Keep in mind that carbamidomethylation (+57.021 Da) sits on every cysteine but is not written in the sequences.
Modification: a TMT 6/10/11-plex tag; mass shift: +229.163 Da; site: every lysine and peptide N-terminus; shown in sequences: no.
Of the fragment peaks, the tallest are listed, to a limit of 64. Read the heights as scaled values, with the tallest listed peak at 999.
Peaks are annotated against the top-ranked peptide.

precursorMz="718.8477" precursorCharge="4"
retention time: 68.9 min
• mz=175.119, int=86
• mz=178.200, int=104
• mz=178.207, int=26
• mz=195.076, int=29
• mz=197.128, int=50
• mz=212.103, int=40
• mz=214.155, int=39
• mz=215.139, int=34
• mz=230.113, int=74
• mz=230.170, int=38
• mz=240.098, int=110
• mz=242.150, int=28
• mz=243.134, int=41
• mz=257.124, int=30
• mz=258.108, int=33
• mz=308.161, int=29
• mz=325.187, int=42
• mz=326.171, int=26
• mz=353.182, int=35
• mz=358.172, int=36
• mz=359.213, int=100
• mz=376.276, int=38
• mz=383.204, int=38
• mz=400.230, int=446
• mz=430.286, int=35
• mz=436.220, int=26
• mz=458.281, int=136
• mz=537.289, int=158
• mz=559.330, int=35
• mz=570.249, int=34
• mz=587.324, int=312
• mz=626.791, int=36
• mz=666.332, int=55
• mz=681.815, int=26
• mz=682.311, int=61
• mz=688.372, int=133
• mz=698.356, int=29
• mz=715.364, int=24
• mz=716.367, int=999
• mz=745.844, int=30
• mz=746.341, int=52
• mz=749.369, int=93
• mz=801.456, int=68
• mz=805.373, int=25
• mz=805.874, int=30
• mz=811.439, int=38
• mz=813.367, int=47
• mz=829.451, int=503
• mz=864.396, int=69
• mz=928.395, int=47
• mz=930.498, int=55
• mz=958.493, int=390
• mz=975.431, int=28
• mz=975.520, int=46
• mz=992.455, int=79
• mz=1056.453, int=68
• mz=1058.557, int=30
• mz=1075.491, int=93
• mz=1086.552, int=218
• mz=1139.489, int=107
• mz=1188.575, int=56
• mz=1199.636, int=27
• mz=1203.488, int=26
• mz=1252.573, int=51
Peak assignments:
716.37: b4
829.45: b5
400.23: y3
958.49: b6
587.32: b3
1086.55: b7
537.29: y4
458.28: b2
688.37: a4
240.10: int EQ-H2O
1139.49: y9-CH4SO
359.21: b1
749.37: y6-CH4SO
175.12: y1
992.46: y8-CH4SO
230.11: int TQ
864.40: y7-CH4SO
801.46: a5
1056.45: y8
930.50: a6
666.33: y5
1252.57: y10-CH4SO
197.13: int LT-H2O
928.40: y7
813.37: y6
243.13: int EL
212.10: int TQ-H2O
214.16: int QL-CO
811.44: b5-H2O
383.20: y3-NH3
230.17: intact tag
358.17: int TQQ
430.29: a2
559.33: a3
215.14: int LT
258.11: int EQ
1058.56: a7
257.12: int QQ
698.36: b4-H2O
242.15: int QL
1199.64: b8
1203.49: y9
Suggested sequence: EVEELEQLTQQLM(+15.99)QDM(+15.99)EHPQR - 0.99
Precursor mass error: +1.2 ppm
Bonds covered: 16 of 20
Source protein: Zyxin (Zyx, Q62523)
Neutral mass: 2871.362 Da

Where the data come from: Organism(s): Mus musculus. Conditions of this sample: run type: fraction series; material: liver; genotype: Hlcs floxed; time: 24 h fasted; tmt mix: eGFP-injected control and iCre-injected Hlcs liver knockout; fraction: 20. The digestion used trypsin. The fragmentation method was HCD, and the measurements were made on Orbitrap Fusion Lumos.